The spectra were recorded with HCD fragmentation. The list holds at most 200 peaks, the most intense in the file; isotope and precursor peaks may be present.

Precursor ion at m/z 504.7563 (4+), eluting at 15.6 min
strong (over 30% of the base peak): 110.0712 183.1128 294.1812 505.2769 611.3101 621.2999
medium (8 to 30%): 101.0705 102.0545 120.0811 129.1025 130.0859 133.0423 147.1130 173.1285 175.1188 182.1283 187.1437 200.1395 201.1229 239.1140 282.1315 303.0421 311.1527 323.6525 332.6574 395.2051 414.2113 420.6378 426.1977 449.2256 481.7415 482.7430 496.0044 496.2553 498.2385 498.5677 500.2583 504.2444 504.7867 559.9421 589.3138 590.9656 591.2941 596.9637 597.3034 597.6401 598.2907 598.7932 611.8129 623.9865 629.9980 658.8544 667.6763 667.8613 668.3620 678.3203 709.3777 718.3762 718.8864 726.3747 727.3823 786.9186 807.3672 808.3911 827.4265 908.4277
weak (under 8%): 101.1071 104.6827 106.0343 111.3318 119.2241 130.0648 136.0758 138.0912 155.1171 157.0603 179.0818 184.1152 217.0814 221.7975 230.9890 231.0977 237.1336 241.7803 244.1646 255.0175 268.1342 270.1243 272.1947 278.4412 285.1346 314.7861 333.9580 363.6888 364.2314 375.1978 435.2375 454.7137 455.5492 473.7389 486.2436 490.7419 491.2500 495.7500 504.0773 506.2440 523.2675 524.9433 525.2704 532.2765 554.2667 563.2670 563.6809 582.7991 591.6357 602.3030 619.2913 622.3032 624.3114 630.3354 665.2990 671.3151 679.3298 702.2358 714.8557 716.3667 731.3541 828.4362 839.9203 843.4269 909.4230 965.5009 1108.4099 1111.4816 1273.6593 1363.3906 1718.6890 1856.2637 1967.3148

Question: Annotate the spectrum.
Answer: 147.1130 y1 +K, 294.1812 y2 +F, 589.3138 y5 +SAH, 726.3747 y6 +H, 363.6888 y6²⁺, 827.4265 y7 +T, 414.2113 y7²⁺, 482.7430 y8²⁺ +H, 532.2765 y9²⁺ +V, 582.7991 y10²⁺ +T, 611.3101 y11²⁺ +G, 667.8613 y12²⁺ +L, 718.3762 y13²⁺ +T, 786.9186 y14²⁺ +H, 524.9433 y14³⁺, 596.9637 y16³⁺ +SE, 629.9980 y17³⁺ +V, 129.1025 y1-H2O, 130.0859 y1-NH3, 473.7389 y8-H2O²⁺, 523.2675 y9-H2O²⁺, 602.3030 y11-H2O²⁺, 658.8544 y12-H2O²⁺, 709.3777 y13-H2O²⁺, 426.1977 b4-H2O, 563.2670 b5-H2O, 282.1315 b5-H2O²⁺, 665.2990 b6-NH3, 332.6574 b6-H2O²⁺, 101.0705 a1, 200.1395 a2, 500.2583 prec-H2O⁴⁺, 173.1285 int. TV-CO, 183.1128 int. TV-H2O, 201.1229 int. TV, 217.0814 int. SE, 237.1336 int. VH, 239.1140 int. HT, 285.1346 int. HF, 395.2051 int. GTVH, 101.1071 immonium K, 102.0545 immonium E, 110.0712 immonium H, 120.0811 immonium F, 184.1152 int. TV-H2O+i, 597.3034 y16³⁺+i, 597.6401 y16³⁺+2i, 611.8129 y11²⁺+i, 630.3354 y17³⁺+i, 668.3620 y12²⁺+i, 727.3823 y6+i, 828.4362 y7+i

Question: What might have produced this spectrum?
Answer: QVSEHTLGTVHTHSAHFK (99%)

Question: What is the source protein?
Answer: Amine oxidase [copper-containing] 3 (AOC3, Q16853), residues 510 to 527.